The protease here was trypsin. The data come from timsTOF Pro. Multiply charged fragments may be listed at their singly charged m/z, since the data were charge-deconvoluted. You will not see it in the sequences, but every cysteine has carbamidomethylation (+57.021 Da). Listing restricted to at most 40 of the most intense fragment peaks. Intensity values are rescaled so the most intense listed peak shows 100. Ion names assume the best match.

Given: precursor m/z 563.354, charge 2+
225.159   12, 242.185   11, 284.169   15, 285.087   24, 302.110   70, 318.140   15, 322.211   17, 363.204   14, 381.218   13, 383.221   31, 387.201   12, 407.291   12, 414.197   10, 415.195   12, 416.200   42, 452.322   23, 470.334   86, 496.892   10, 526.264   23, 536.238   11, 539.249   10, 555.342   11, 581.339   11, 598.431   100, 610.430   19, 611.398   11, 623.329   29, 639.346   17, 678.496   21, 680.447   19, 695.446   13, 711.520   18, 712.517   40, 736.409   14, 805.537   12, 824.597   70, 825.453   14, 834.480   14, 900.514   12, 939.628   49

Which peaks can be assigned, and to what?
y4 470.33; y5 +K 598.43; y6 +I 711.52; y7 +L 824.60; y8 +D 939.63; b2 +WD 302.11; b3 +L 415.20; y2-H2O 242.19; y4-H2O 452.32; b5-NH3 639.35; b6-NH3 736.41; a3 387.20

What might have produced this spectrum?
WDLIKPLLK (99%)

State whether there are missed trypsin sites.
Missed cleavages: none.

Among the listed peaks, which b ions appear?
b2 and b3.